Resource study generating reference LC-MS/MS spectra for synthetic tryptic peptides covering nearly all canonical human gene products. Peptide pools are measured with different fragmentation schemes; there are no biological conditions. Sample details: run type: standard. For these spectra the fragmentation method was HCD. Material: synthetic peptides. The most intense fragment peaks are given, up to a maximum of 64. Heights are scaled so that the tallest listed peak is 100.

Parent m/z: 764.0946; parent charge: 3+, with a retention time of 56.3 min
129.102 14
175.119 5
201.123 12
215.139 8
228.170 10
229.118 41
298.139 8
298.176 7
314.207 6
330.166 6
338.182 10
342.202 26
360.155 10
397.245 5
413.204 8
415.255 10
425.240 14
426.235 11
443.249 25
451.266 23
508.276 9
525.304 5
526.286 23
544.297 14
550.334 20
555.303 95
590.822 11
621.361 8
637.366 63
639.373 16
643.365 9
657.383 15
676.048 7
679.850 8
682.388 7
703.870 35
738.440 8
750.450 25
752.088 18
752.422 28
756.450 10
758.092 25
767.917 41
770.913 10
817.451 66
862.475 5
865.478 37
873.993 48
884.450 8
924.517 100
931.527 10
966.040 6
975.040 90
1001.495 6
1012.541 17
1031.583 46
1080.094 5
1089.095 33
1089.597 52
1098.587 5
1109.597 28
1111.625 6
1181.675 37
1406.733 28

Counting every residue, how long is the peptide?
20 residues.

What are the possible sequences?
  IDLTTIVKPEAPFDLSVIYR - 99%

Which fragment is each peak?
175.119 y1; 338.182 y2; 451.266 y3; 550.334 y4; 637.366 y5; 750.450 y6; 865.478 y7; 1012.541 y8; 1109.597 y9; 555.303 y9++; 590.822 y10++; 1406.733 y12; 703.870 y12++; 767.917 y13++; 817.451 y14++; 873.993 y15++; 924.517 y16++; 975.040 y17++; 1031.583 y18++; 1089.095 y19++; 229.118 b2; 342.202 b3; 443.249 b4; 544.297 b5; 657.383 b6; 756.450 b7; 1181.675 b11; 770.913 b14++; 966.040 y17-H2O++; 1080.094 y19-H2O++; 425.240 b4-H2O; 526.286 b5-H2O; 639.373 b6-H2O; 738.440 b7-H2O; 201.123 a2; 314.207 a3; 415.255 a4; 758.092 p-H2O+++; 215.139 LT internal; 228.170 VK internal; 298.139 PEA internal; 330.166 DLT internal; 360.155 PFD internal; 426.235 KPEA internal; 1089.597 y19++ 13C

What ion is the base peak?
m/z 924.517 corresponds to y16++, i.e. the last 16 residues (TIVKPEAPFDLSVIYR), charge 2+.

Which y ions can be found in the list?
y1, y2, y3, y4, y5, y6, y7, y8, y9, y10, y12, y13, y14, y15, y16, y17, y18 and y19.